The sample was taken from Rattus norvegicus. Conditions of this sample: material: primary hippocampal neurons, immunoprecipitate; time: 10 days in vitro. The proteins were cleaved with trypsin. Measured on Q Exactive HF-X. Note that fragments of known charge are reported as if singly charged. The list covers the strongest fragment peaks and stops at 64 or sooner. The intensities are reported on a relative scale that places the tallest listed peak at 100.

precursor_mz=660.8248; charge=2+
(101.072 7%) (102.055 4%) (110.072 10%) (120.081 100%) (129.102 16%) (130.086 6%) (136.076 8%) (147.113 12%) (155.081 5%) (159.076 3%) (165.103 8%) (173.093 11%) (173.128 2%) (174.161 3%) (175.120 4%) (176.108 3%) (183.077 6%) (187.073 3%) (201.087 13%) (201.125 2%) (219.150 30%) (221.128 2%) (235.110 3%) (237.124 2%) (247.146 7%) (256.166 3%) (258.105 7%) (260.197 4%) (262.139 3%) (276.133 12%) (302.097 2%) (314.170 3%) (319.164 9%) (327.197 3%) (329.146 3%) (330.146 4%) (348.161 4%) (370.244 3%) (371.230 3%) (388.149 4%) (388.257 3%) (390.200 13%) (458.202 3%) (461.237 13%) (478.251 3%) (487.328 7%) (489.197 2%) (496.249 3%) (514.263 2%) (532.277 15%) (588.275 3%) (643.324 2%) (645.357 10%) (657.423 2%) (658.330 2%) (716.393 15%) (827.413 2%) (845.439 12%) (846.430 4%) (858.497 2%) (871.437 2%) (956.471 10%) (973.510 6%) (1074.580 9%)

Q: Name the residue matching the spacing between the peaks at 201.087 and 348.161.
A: gap=147.074; residue=phenylalanine (F); residue mass=147.068

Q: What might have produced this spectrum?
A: EAFQEALAAAGDK (secure, 99%)

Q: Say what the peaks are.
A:
mz,ion
101.072,Q immonium
102.055,a1
120.081,F immonium
129.102,y1-H2O
130.086,y1-NH3
147.113,y1
173.093,a2
183.077,b2-H2O
201.087,b2
256.166,internal-ALA
262.139,y2
276.133,internal-FQ
314.170,internal-EAL
319.164,y3
329.146,internal-QEA
330.146,b3-H2O
348.161,b3
390.200,y4
458.202,b4-H2O
461.237,y5
478.251,y10-H2O 2+
514.263,y6-H2O
532.277,y6
645.357,y7
716.393,y8
827.413,y9-H2O
845.439,y9
956.471,y10-NH3
973.510,y10

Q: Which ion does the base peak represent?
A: m/z 120.081 is assigned as F immonium, that is, the immonium ion of phenylalanine.